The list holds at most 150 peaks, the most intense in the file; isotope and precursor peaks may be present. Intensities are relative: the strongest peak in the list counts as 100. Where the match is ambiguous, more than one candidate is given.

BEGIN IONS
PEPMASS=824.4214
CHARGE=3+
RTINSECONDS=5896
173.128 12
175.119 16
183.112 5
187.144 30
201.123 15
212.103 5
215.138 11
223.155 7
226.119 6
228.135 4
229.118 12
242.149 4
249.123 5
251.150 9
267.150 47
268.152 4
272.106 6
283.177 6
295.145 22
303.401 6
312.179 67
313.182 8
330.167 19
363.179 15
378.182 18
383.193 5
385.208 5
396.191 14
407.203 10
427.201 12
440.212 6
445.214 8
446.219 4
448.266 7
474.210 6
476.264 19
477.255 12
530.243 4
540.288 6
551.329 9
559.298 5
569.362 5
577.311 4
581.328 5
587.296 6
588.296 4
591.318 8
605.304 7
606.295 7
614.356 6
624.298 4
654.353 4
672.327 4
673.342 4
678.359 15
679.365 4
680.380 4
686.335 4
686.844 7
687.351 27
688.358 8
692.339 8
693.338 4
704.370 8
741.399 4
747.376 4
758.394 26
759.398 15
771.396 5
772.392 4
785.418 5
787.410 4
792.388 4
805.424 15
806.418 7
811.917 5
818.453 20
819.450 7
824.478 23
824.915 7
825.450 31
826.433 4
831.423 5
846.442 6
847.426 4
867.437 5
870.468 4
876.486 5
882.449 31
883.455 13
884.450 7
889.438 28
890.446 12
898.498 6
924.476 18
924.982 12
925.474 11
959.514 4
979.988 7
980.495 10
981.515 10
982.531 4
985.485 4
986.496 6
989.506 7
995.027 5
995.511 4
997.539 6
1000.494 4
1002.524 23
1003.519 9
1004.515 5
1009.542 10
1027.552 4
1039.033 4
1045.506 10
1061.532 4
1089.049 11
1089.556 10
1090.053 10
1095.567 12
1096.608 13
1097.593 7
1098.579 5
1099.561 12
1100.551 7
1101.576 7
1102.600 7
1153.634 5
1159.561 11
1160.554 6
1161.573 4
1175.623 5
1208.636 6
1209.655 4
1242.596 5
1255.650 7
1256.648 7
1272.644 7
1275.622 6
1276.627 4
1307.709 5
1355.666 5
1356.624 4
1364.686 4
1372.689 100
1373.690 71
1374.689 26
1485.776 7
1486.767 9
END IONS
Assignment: FFTVEPQHIPC[Propionamide]VLMAFLDHR
Estimated probability: 0.99
Chemical formula: C115H171N29O28S2
Monoisotopic mass: 2470.2290 Da
Bond coverage: 16 of 19
Protein match: Exportin-T (XPOT, O43592)
Location: 512-531
Organism: Homo sapiens
Observed mass: 2470.242 Da
Ions assigned: 173.128 int(TV-CO), 175.119 y1, 183.112 int(TV-H2O), 201.123 int(TV), 223.155 int(HI-CO), 226.119 int(PQ), 229.118 int(VE), 249.123 int(FT), 251.150 int(HI), 267.150 a2, 268.152 a2 iso1, 272.106 int(PC[Propionamide]), 295.145 b2, 312.179 y2, 313.182 y2 iso1, 330.167 int(TVE), 363.179 int(PQH), 378.182 b3-H2O, 396.191 b3, 427.201 y3, 445.214 y7 2+, 476.264 int(PQHI), 477.255 b4-H2O, 540.288 y4, 606.295 b5-H2O, 624.298 b5, 686.335 int(PC[Propionamide]VLMA), 686.844 y11 2+, 687.351 y5, 688.358 y5 iso1, 758.394 y6, 759.398 y6 iso1, 811.917 y13 2+, 867.437 y14-NH3 2+, 889.438 y7, 890.446 y7 iso1, 924.476 y15 2+, 924.982 y15 2+ iso1, 979.988 y16-H2O 2+, 980.495 y16-NH3 2+, 985.485 y8-NH3, 1002.524 y8, 1003.519 y8 iso1, 1004.515 y8 iso2, 1089.049 y18 2+, 1089.556 y18 2+ iso1, 1090.053 y18 2+ iso2, 1099.561 b9, 1101.576 y9, 1275.622 y10, 1276.627 y10 iso1, 1355.666 y11-NH3, 1372.689 y11, 1373.690 y11 iso1, 1374.689 y11 iso2, 1485.776 y12, 1486.767 y12 iso1

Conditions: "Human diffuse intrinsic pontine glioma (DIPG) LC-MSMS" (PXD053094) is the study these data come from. Material from Homo sapiens was analysed. Conditions of this sample: material: anti-Flag immunoprecipitate from whole-cell lysate; extract: Flag affinity pull-down, SDS-PAGE gel bands. Digestion of the proteins employed trypsin. Fragmentation: HCD; instrument: Q Exactive HF.